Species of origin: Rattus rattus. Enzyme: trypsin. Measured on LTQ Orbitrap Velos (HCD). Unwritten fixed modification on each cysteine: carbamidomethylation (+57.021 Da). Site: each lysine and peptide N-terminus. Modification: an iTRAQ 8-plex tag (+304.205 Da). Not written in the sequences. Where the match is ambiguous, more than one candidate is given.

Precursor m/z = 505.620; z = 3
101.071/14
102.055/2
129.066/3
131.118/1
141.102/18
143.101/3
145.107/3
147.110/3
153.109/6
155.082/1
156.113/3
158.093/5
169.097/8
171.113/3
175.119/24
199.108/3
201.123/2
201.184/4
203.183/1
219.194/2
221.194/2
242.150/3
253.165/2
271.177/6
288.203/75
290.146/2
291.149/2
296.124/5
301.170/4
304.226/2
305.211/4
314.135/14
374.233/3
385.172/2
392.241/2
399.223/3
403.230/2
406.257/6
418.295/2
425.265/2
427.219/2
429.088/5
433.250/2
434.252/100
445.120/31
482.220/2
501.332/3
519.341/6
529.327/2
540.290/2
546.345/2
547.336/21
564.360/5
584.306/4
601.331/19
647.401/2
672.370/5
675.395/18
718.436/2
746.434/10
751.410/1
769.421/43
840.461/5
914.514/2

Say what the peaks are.
b1 (434.252), y2 (288.203), y7 (769.421), y1 (175.119), b2 (547.336), y5 (601.331), b3 (675.395), AP-CO internal (141.102), PTD internal (314.135), imm Q (101.071), b4 (746.434), AP internal (169.097), a2 (519.341), a1 (406.257), y2-NH3 (271.177), y1-NH3 (158.093), y8 (840.461), PTD-H2O internal (296.124), y6 (672.370), y5-NH3 (584.306), y5²⁺ (301.170), whole tag (305.211), PT-CO internal (171.113), PT internal (199.108), IQ internal (242.150), a3 (647.401), PTDI internal (427.219), PAPTD internal (482.220), y3 (403.230), b6 (914.514), a4 (718.436), imm E (102.055), APTD internal (385.172), b2-H2O (529.327), y7-H2O (751.410)

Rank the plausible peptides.
EIQAPAPTDIR, probability 99%

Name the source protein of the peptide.
U3 small nucleolar RNA-interacting protein 2 (Rrp9, F7EPW8, Rattus norvegicus), residues 133 to 143; it is shared, with other genes numbering 1.

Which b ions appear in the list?
b1, b2, b3, b4 and b6.

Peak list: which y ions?
y1, y2, y3, y5, y6, y7 and y8.

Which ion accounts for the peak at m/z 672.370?
The ion y6 accounts for m/z 672.370: the last 6 residues (APTDIR), charge 1+.